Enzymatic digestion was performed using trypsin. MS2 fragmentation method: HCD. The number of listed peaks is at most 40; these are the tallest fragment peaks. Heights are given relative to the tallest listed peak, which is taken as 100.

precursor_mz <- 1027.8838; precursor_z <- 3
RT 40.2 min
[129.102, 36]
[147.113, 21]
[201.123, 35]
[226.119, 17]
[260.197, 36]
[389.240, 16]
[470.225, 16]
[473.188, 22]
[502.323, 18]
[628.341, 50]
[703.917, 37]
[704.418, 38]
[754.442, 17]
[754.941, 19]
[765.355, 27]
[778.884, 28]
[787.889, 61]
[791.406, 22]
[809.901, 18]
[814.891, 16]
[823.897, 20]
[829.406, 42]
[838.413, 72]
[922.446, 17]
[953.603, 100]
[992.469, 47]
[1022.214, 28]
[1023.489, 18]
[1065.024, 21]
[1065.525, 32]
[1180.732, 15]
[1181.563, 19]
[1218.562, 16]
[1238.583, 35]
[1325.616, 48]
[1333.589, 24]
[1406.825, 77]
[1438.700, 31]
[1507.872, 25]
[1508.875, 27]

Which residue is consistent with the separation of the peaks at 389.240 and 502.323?
Subtraction gives 113.083, which matches the residue mass of leucine or isoleucine (L/I) (113.084).

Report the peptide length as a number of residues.
Residues: 26.

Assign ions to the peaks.
147.113 (y1), 260.197 (y2), 389.240 (y3), 502.323 (y4), 953.603 (y8), 1180.732 (y10), 1406.825 (y12), 703.917 (y12++), 1507.872 (y13), 754.442 (y13++), 473.188 (b4), 829.406 (b7), 992.469 (b8), 1218.562 (b10), 1333.589 (b11), 787.889 (b13++), 838.413 (b14++), 1065.024 (b18++), 129.102 (y1-H2O), 778.884 (b13-H2O++), 201.123 (a2), 1022.214 (precursor-NH3+++), 226.119 (PQ internal), 470.225 (PEDK internal), 704.418 (y12++ iso1), 754.941 (y13++ iso1), 1065.525 (b18++ iso1), 1508.875 (y13 iso1)

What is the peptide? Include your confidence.
DLDELSRYPEDKITPENLPQILLQ[Deamidated]LK [99%]

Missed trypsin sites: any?
missed=2; after R7 and K12.

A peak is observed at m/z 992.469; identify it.
m/z 992.469 is assigned as b8, that is, the first 8 residues (DLDELSRY), charge 1+.

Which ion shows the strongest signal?
The annotation at m/z 953.603 is y8, which stands for the last 8 residues (PQILLQLK), charge 1+.